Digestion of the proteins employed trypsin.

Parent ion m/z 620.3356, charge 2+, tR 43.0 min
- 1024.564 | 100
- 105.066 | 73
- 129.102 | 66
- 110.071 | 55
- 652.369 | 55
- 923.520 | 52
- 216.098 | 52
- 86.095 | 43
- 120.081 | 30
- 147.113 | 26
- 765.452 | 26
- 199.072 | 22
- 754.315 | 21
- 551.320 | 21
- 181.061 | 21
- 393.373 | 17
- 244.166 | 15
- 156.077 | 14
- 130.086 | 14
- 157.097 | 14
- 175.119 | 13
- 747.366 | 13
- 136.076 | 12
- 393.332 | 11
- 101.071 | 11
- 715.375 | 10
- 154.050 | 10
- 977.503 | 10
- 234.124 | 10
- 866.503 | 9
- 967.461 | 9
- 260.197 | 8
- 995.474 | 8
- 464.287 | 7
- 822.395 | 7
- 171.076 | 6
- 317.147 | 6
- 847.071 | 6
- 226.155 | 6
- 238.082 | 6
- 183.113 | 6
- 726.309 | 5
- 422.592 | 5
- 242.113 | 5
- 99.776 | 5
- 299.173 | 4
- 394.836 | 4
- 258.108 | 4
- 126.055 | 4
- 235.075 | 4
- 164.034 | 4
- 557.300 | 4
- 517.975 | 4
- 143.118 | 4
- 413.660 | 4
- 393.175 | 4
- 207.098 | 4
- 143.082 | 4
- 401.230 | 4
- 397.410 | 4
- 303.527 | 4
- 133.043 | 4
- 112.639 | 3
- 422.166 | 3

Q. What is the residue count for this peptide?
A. Residues: 12.

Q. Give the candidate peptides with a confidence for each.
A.
* SQTGTLTSGFIK - near certain

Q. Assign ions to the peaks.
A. 86.095 is immonium L/I | 101.071 is immonium Q | 120.081 is immonium F | 129.102 is y1-H2O+ | 130.086 is y1-NH3+ | 147.113 is y1+ | 199.072 is b2-NH3+ | 216.098 is b2+ | 260.197 is y2+ | 317.147 is b3+ | 393.175 is int. TSGF | 464.287 is y4+ | 551.320 is y5+ | 652.369 is y6+ | 765.452 is y7+ | 866.503 is y8+ | 923.520 is y9+ | 1024.564 is y10+

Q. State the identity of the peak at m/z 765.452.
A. You are looking at y7+ at m/z 765.452, which corresponds to the last 7 residues (LTSGFIK), charge 1+.

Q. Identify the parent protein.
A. Agenet-like domain-containing protein (A0A3Q0KGB7), residues 197 to 208.

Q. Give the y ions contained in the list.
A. y1, y2, y4, y5, y6, y7, y8, y9 and y10.

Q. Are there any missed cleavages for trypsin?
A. No missed sites.